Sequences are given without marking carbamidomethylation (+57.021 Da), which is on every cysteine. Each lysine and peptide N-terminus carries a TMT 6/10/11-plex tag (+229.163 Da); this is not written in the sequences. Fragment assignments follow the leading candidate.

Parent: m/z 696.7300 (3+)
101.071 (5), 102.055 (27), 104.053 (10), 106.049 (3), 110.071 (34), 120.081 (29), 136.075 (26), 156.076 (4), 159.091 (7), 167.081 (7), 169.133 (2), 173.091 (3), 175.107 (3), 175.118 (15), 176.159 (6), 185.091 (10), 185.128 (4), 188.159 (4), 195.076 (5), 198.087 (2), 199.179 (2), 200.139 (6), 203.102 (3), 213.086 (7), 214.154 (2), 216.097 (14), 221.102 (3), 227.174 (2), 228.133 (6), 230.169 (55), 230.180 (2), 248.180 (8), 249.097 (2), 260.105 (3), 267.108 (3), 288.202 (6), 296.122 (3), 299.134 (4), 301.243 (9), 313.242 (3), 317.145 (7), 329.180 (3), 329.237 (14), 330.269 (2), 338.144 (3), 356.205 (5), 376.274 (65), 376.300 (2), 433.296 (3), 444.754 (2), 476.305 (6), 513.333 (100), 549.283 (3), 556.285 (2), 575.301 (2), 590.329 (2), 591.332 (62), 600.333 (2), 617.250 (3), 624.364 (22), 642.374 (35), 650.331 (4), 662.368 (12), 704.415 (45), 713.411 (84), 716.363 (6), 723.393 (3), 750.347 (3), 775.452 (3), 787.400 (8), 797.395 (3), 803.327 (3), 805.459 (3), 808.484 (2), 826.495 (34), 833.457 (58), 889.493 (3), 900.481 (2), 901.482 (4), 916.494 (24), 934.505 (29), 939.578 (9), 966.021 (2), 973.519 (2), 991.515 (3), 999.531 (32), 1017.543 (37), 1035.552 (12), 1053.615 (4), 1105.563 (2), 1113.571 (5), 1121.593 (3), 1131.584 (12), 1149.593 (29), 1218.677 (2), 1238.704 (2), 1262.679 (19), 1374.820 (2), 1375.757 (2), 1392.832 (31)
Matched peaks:
mz,ion
102.055,immonium E
110.071,immonium H
120.081,immonium F
175.107,TT-CO internal
185.091,TT-H2O internal
185.128,LA internal
198.087,TN-H2O internal
199.179,LL-CO internal
200.139,NL-CO internal
203.102,TT internal
216.097,TN internal
227.174,LL internal
228.133,NL internal
230.169,tag ion
249.097,EH-H2O internal
267.108,EH internal
299.134,TTN-H2O internal
301.243,a1
317.145,TTN internal
329.180,TNL internal
329.237,b1
338.144,AEH internal
376.274,y1
476.305,b2
513.333,y2
591.332,b3
624.364,y3-H2O
642.374,y3
704.415,b4
713.411,y4
805.459,a5
808.484,y5-H2O
826.495,y5
833.457,b5
916.494,b6-H2O
934.505,b6
939.578,y6
1017.543,b7-H2O
1035.552,b7
1053.615,y7
1121.593,a8
1131.584,b8-H2O
1149.593,b8
1262.679,b9
1375.757,b10
Best hit: VFDIETTNLLAEHK
Est. probability: 99%
Runners-up: nothing close
Mods: only the fixed ones | Chemical formula: C89[13C]8H156N20[15N]2O28 | Theoretical neutral mass: 2087.1669 Da | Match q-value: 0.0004 | Protein: WDR90/POC16 second beta-propeller domain-containing protein (NEMVEDRAFT_v1g40956, A7SHG9) | Location: 237-250 | Protein's organism: Nematostella vectensis | Measured neutral mass: 2087.168 Da | Stretches of unproven order: none

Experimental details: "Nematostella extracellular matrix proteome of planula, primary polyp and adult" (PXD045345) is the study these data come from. The sample analysed here came from Nematostella vectensis. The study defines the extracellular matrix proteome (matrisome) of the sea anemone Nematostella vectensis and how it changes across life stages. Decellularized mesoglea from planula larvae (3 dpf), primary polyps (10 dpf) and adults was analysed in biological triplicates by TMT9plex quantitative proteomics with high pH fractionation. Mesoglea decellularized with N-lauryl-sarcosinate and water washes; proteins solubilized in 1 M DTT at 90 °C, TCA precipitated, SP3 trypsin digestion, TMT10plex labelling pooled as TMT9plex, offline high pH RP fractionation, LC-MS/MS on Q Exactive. Recorded for this sample: material: decellularized mesoglea (extracellular matrix). Digestion was done with trypsin. Measurements were performed with Q Exactive as the instrument.